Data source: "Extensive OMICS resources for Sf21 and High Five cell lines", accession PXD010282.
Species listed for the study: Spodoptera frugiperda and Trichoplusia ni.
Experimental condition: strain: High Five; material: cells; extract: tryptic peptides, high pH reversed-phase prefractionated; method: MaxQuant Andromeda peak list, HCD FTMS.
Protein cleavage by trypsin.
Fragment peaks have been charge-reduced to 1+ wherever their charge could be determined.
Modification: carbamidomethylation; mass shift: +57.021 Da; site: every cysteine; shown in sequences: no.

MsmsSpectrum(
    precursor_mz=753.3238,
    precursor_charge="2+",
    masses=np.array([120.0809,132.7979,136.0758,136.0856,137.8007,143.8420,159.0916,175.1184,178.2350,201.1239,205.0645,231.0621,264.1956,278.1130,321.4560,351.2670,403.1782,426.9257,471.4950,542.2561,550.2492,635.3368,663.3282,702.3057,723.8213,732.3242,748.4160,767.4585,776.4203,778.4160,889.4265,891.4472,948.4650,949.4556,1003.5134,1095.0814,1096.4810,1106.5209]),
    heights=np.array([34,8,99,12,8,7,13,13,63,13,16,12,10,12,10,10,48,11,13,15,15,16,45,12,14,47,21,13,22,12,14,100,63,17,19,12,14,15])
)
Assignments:
mz,ion
403.1782,b3 +RMD
550.2492,b4 +F
663.3282,b5 +L
776.4203,b6 +L
891.4472,b7 +D
948.4650,b8 +G
231.0621,y2-NH3
635.3368,a5
205.0645,GM(ox) internal
278.1130,YN internal
120.0809,imm(F)
136.0758,imm(Y)
Sequence: RMDFLLDGM(ox)YND [0.99]
Calculated monoisotopic mass: 1504.6327 Da
Error: +0.3 ppm
Cleavages seen: 6 of 11
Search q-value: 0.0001
Neutral mass: 1504.633 Da